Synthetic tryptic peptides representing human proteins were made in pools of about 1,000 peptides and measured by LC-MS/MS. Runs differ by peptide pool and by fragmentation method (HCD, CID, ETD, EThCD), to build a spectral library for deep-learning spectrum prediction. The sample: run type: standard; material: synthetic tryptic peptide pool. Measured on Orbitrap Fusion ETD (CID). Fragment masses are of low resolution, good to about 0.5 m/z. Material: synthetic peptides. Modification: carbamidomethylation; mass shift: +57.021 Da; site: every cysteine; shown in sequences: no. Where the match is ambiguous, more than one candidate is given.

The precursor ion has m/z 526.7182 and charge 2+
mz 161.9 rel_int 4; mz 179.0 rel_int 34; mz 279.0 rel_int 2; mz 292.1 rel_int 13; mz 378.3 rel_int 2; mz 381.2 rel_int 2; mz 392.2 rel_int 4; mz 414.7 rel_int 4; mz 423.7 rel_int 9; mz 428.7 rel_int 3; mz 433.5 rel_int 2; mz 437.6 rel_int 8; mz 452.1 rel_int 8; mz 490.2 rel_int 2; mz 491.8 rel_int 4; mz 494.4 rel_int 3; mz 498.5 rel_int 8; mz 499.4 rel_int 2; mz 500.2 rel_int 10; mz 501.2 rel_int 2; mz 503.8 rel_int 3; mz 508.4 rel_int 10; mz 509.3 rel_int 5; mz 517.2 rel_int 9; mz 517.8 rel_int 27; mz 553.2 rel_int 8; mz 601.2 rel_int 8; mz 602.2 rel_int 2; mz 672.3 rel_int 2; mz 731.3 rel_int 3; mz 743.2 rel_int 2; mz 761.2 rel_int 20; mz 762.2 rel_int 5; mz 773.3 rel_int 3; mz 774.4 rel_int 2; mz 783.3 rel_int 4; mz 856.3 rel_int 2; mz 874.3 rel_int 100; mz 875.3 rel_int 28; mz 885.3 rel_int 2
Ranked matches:
#1 SAHGFTCIC [0.98]
Mods: only the fixed ones | Formula: C43H65N13O14S2 | Error: +0.3 ppm | Intensity explained: 77% | Peptide ends: one end was not made by the enzyme | Order not shown by the fragments: S1-F5
Fragment assignments: y(1)-NH3+ at 161.9, y(1)+ at 179.0, y(2)+ at 292.1, b(7)++ at 381.2, b(8)++ at 437.6, y(3)+ at 452.1, b(5)+ at 500.2, b(5)+ isotope at 501.2, parent-H2O++ at 517.8, y(4)+ at 553.2, b(6)+ at 601.2, b(6)+ isotope at 602.2, b(7)-H2O+ at 743.2, b(7)+ at 761.2, b(7)+ isotope at 762.2, b(8)-H2O+ at 856.3, b(8)+ at 874.3, b(8)+ isotope at 875.3